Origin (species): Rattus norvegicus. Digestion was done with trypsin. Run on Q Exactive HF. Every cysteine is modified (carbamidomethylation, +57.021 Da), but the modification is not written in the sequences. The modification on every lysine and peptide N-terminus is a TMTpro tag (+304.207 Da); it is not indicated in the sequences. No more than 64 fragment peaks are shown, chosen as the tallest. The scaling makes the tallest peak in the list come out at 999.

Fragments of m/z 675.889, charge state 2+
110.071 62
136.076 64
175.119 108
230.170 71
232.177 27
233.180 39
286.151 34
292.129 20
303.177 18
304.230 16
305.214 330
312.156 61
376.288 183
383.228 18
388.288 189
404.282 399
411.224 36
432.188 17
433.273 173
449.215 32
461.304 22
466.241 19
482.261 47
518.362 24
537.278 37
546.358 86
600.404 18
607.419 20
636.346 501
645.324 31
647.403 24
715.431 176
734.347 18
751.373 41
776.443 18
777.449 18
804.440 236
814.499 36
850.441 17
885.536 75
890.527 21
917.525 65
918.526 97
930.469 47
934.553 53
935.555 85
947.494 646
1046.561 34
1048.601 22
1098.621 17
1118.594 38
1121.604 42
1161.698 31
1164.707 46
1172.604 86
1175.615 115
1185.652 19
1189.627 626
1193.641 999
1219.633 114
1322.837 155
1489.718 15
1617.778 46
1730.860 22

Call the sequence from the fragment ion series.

Precursor record: m/z 675.889 | charge 2+ | neutral mass 1349.763 Da.

y series, read from the C-terminus, starting from water plus a proton (19.018):
y1 175.119: +156.101 = R
y2 303.177: +128.058 = Q
y3 466.241: +163.064 = Y
y4 537.278: +71.037 = A
y5 636.346: +99.068 = V
y6 751.373: +115.027 = D
y7 850.441: +99.068 = V
y8 947.494: +97.053 = P
Taking the last y ion from MH+ leaves 403.28 = V with the terminal +304.21

For the b series, read from the N-terminus and start from a proton (1.007):
b1 404.282: +403.275 = V with the terminal +304.21
b3 600.404: +196.122 = perhaps P + V (order unknown)
b4 715.431: +115.027 = D
b5 814.499: +99.068 = V
b6 885.536: +71.037 = A
b7 1048.601: +163.065 = Y
How far from the last b ion to MH+ minus water? 284.16 = perhaps Q + R (order unknown)

For the matched peptide, VPVDVAYQR, the calculated mass is 1349.763 Da.

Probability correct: 99%
Peak labels: Y immonium (136.076); y(1) (175.119); y(2)-NH3 (286.151); y(2) (303.177); cleaved tag (305.214); internal PVD (312.156); a(1) (376.288); b(1) (404.282); internal PVDV (411.224); y(3)-NH3 (449.215); y(3) (466.241); internal PVDVA (482.261); y(4) (537.278); b(3) (600.404); y(5) (636.346); internal PVDVAY (645.324); b(4) (715.431); y(6)-NH3 (734.347); y(6) (751.373); b(5) (814.499); y(7) (850.441); b(6) (885.536); y(8)-NH3 (930.469); y(8) (947.494); b(7) (1048.601)